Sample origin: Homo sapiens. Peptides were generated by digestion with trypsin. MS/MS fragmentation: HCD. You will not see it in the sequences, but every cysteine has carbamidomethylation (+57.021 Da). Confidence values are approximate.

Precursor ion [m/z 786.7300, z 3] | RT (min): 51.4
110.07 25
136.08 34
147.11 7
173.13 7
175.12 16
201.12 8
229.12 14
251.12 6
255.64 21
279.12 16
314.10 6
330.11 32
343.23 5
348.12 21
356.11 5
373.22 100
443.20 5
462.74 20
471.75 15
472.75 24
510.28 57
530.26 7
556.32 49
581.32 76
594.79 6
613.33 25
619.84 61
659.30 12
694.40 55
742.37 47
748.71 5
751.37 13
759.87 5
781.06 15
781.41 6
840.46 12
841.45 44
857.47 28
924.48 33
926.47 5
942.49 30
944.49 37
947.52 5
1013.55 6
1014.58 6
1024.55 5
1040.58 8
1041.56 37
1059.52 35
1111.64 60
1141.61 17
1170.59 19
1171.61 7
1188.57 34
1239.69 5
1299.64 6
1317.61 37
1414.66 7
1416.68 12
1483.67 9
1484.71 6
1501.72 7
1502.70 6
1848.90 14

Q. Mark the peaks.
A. 110.07 [imm. H], 136.08 [imm. Y], 173.13 [int. VT-CO], 175.12 [y1+], 201.12 [int. VT], 229.12 [int. LD], 255.64 [y4++], 373.22 [y3+], 462.74 [b8-H2O++], 471.75 [b8++], 472.75 [y8++], 510.28 [y4+], 530.26 [y9++], 581.32 [y5+], 594.79 [y10++], 613.33 [b5+], 659.30 [y11++], 694.40 [y6+], 742.37 [b6+], 781.06 [precursor-NH3+++], 841.45 [b7+], 857.47 [y7+], 924.48 [b8-H2O+], 926.47 [y8-H2O+], 942.49 [b8+], 944.49 [y8+], 1041.56 [b9+], 1059.52 [y9+], 1170.59 [b10+], 1188.57 [y10+], 1299.64 [b11+], 1317.61 [y11+], 1414.66 [b12+], 1416.68 [y12+], 1501.72 [b13+], 1848.90 [b16+]

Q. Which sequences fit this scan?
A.
#1 N[+0.9840]RILDEVTVEEDSYLAHPTR (99%)

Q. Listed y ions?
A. y1, y3, y4, y5, y6, y7, y8, y9, y10, y11 and y12.

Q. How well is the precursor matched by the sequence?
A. Calc. m/z 786.7239, error +7.7 ppm.

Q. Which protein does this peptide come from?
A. Pleckstrin homology domain-containing family O member 1 (PLEKHO1, Q53GL0), residues 136 to 155.